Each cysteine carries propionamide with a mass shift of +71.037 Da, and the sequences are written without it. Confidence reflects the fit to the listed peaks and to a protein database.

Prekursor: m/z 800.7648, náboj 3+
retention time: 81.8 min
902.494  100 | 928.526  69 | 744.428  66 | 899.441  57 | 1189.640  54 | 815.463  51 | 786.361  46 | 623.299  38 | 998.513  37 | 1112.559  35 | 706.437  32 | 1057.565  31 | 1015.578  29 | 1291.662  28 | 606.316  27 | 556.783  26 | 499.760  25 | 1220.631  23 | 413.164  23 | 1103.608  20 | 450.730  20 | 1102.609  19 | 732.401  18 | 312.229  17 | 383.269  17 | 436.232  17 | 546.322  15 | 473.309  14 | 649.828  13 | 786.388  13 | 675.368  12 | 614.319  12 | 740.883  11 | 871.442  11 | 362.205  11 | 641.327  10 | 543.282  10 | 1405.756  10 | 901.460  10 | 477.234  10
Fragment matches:
- 413.16: b3
- 473.31: y5
- 499.76: b8++
- 556.78: b9++
- 606.32: b10++
- 623.30: b5
- 641.33: b11-NH3++
- 649.83: b11++
- 740.88: b13-H2O++
- 744.43: y8
- 786.36: b6
- 815.46: y9
- 899.44: b7
- 902.49: y10
- 998.51: b8
- 1015.58: y11
- 1102.61: y12
- 1103.61: y12 iso1
- 1112.56: b9
- 1189.64: y13
Suggested sequence: THCPIYLVNVSSISAGDVIAAAK
Match probability: 0.99
Alternative assignments: none
PTMs: only the fixed ones | Elemental formula: C106H174N28O33S | Precursor error: +8.6 ppm | Share of listed intensity explained: 64% | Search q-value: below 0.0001 | Taxon: Homo sapiens | Stretches of unproven order: T1-C3, P4-I5, G16-V18, I19-K23

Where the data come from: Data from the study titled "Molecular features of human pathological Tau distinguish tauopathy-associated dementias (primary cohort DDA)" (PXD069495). Source organism: Homo sapiens. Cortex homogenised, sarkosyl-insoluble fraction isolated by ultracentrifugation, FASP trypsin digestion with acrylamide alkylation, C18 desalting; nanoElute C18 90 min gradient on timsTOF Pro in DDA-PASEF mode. Sample details: material: cerebral cortex; clinical group: chronic traumatic encephalopathy; extract: sarkosyl-insoluble fraction. Digestion of the proteins employed trypsin. Instrument for these spectra: timsTOF Pro.